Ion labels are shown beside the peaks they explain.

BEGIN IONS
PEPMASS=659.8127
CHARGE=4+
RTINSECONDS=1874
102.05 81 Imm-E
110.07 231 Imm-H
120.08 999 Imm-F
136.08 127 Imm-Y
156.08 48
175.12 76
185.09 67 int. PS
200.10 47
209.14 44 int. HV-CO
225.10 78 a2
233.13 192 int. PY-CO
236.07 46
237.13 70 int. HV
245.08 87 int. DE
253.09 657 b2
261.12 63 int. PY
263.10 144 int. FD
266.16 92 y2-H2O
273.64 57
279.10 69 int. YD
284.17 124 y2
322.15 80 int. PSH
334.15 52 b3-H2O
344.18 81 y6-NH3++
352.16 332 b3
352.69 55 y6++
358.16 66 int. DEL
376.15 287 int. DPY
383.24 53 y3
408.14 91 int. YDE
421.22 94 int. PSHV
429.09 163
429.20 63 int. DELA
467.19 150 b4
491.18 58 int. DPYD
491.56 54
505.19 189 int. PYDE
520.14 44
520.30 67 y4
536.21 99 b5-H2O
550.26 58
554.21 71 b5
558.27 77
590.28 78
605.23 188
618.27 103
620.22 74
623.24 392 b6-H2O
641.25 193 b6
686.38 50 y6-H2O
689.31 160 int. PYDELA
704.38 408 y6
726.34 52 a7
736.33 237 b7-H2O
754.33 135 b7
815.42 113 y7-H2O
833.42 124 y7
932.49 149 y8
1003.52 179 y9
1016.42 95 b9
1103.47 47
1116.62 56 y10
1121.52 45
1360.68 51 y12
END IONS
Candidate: DHVDSSLFDPYDELAVEPSHVHK (confidence 99%)
Modifications: none; Matched intensity: 86%; Bonds covered: 16 of 22; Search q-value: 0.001; Protein match: Metal-binding protein (FQA18_15175, A0A558G7V1); Protein's organism: Haloferax volcanii; Observed mass: 2635.222 Da; Order not shown by the fragments: D1-H2, F8-D9, P10-Y11, D12-E13, P18-S19, H22-K23

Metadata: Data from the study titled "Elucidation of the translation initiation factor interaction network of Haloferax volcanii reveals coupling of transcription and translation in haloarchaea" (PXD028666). Sample organism: Haloferax volcanii. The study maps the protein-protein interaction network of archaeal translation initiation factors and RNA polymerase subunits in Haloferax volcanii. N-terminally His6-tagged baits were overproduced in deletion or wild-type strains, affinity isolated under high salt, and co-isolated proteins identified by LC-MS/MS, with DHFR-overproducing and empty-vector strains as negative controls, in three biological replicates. Experimental condition: material: cytoplasmic extract, nickel affinity eluate; extract: His6-tag co-affinity isolation, tryptic digest. enzyme=trypsin. These are HCD spectra acquired on LTQ Orbitrap Velos.